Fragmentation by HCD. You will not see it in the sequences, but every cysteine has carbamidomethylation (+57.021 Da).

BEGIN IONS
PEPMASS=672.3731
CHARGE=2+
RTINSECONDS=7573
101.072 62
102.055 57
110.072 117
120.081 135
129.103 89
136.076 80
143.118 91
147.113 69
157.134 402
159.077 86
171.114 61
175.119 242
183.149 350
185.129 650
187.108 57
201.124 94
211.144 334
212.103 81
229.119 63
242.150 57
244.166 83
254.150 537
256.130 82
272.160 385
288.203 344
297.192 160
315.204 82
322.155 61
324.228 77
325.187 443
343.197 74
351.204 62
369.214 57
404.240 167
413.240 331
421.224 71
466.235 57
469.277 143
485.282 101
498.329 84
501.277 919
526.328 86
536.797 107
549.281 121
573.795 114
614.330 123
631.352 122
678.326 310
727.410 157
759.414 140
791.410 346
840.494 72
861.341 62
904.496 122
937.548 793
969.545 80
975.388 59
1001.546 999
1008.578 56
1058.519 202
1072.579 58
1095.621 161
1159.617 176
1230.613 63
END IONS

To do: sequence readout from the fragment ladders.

The precursor has m/z 672.3731 and charge 2+, which gives a neutral mass of 1342.732 Da.

We read the y series from the C-terminus, starting from water plus a proton (19.018):
y1 175.119: +156.101 = R
y2 322.155: +147.036 = M(+15.99)
y3 421.224: +99.069 = V
y4 549.281: +128.057 = Q
y5 678.326: +129.045 = E
y6 791.410: +113.084 = L/I
y7 904.496: +113.086 = L/I
y8 1001.546: +97.050 = P
y9 1072.579: +71.033 = A
y10 1159.617: +87.038 = S
Remaining mass between the last y ion and MH+: 184.12 = tentatively A + L/I, order unknown

b series from the N-terminal end, starting value H+ (1.007):
b2 185.129: +184.122 = tentatively A + L/I, order unknown
b3 272.160: +87.031 = S
b4 343.197: +71.037 = A

Together the steps give <184.122>SAPLLEQVM(+15.99)R, with each open stretch written as its mass. L stands for leucine or isoleucine, which have the same mass.

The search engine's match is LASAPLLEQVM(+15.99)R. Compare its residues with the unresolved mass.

- LA: calculated 184.121, observed 184.122
Peptide mass: 1342.728 Da (calculated).

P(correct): 0.99
Ion assignments: 101.07 immonium Q, 102.06 immonium E, 157.13 a2, 159.08 internal-AS, 175.12 y1, 183.15 internal-PL-CO, 185.13 b2, 211.14 internal-PL, 244.17 a3, 254.15 b3-H2O, 256.13 internal-SAP, 272.16 b3, 315.20 a4, 322.16 y2, 324.23 internal-PLL, 325.19 b4-H2O, 343.20 b4, 369.21 internal-SAPL, 421.22 y3, 469.28 y8-CH4SO(2+), 485.28 y4-CH4SO, 501.28 y8(2+), 536.80 y9(2+), 549.28 y4, 614.33 y5-CH4SO, 678.33 y5, 727.41 y6-CH4SO, 791.41 y6, 840.49 y7-CH4SO, 904.50 y7, 937.55 y8-CH4SO, 1001.55 y8, 1072.58 y9, 1095.62 y10-CH4SO, 1159.62 y10